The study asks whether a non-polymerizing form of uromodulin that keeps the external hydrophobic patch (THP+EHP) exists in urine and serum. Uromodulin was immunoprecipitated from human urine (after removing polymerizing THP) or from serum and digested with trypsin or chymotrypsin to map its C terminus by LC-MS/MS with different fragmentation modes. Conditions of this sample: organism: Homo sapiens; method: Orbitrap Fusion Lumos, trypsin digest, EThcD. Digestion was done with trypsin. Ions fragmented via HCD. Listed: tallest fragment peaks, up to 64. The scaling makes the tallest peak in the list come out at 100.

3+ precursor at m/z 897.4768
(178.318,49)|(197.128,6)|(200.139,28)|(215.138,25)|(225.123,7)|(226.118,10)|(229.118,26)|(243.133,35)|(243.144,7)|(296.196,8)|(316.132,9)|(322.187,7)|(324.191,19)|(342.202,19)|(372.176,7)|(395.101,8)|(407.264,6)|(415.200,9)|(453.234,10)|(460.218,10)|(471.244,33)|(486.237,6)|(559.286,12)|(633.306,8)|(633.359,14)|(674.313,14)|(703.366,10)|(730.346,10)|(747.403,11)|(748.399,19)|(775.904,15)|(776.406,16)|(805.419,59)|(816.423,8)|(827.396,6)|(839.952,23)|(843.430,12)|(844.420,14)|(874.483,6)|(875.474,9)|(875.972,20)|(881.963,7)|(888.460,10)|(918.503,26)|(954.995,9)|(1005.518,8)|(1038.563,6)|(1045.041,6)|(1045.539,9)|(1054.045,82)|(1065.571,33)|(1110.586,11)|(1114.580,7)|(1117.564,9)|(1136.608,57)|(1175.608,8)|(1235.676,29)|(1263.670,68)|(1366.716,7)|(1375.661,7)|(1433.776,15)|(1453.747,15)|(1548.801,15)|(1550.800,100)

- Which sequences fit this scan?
  ELVEIPTFNVDGLPQYKNPEFLK [0.90]; else ELVEIPTFNVDGLPQYKNPEFIK [0.10]
I/L variants: identical fragment masses.

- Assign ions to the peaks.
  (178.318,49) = unknown|(197.128,6) = unknown|(200.139,28) = unknown|(215.138,25) = a2|(225.123,7) = b2-H2O|(226.118,10) = unknown|(229.118,26) = unknown|(243.133,35) = b2|(243.144,7) = unknown|(296.196,8) = unknown|(316.132,9) = unknown|(322.187,7) = unknown|(324.191,19) = b3-H2O|(342.202,19) = b3|(372.176,7) = unknown|(395.101,8) = unknown|(407.264,6) = y3|(415.200,9) = unknown|(453.234,10) = b4-H2O|(460.218,10) = internal-PTFN|(471.244,33) = b4|(486.237,6) = unknown|(559.286,12) = internal-PTFNV|(633.306,8) = unknown|(633.359,14) = y5|(674.313,14) = internal-PTFNVD|(703.366,10) = unknown|(730.346,10) = unknown|(747.403,11) = y6|(748.399,19) = unknown|(775.904,15) = unknown|(776.406,16) = unknown|(805.419,59) = unknown|(816.423,8) = unknown|(827.396,6) = unknown|(839.952,23) = unknown|(843.430,12) = unknown|(844.420,14) = unknown|(874.483,6) = unknown|(875.474,9) = unknown|(875.972,20) = unknown|(881.963,7) = unknown|(888.460,10) = unknown|(918.503,26) = unknown|(954.995,9) = y16++|(1005.518,8) = y17++|(1038.563,6) = y8|(1045.041,6) = y18-H2O++|(1045.539,9) = y18-NH3++|(1054.045,82) = y18++|(1065.571,33) = unknown|(1110.586,11) = y19++|(1114.580,7) = unknown|(1117.564,9) = unknown|(1136.608,57) = unknown|(1175.608,8) = unknown|(1235.676,29) = unknown|(1263.670,68) = y10|(1366.716,7) = unknown|(1375.661,7) = unknown|(1433.776,15) = y12|(1453.747,15) = unknown|(1548.801,15) = y13|(1550.800,100) = unknown

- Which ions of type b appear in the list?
  b2, b3 and b4.